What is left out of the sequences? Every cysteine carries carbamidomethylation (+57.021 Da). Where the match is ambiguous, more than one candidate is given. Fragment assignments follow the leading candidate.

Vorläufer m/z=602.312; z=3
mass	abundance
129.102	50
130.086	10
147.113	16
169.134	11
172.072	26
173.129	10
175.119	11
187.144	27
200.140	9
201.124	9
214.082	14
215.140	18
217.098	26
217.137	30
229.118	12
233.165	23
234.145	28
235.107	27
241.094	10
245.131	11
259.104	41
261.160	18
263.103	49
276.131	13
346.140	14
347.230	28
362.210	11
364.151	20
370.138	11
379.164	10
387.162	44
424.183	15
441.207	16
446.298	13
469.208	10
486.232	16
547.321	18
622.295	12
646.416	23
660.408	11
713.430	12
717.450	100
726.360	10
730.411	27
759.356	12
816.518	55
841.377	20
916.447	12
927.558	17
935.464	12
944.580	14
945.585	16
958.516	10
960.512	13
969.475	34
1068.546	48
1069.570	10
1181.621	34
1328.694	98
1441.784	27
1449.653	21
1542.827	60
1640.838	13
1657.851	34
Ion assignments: y11 = 1328.694; y13 = 1542.827; y1-H2O = 129.102; b2 = 263.103; y9 = 1068.546; y14 = 1657.851; y10 = 1181.621; y8 = 969.475; y12 = 1441.784; a2 = 235.107; y7 = 841.377; b3 = 364.151; y1 = 147.113; b3-H2O = 346.140; internal TIF = 362.210; y1-NH3 = 130.086; y6 = 726.360; y2-H2O = 200.140; y2-NH3 = 201.124
Putative peptide: FDTIFIVKDEHNQAK
Certainty: near certain, 99%
Other contenders: nothing close
Chemical formula: C82H125N21O25
Cleavages seen: 10 of 14
Precursor neutral mass: 1803.914 Da
Residues the ladder does not order: E10-A14

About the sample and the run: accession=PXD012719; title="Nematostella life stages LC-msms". The sample was sourced from Nematostella vectensis. The protein sample was treated with trypsin for digestion. Mass spectrometer used: Q Exactive. Note that fragments of known charge are reported as if singly charged.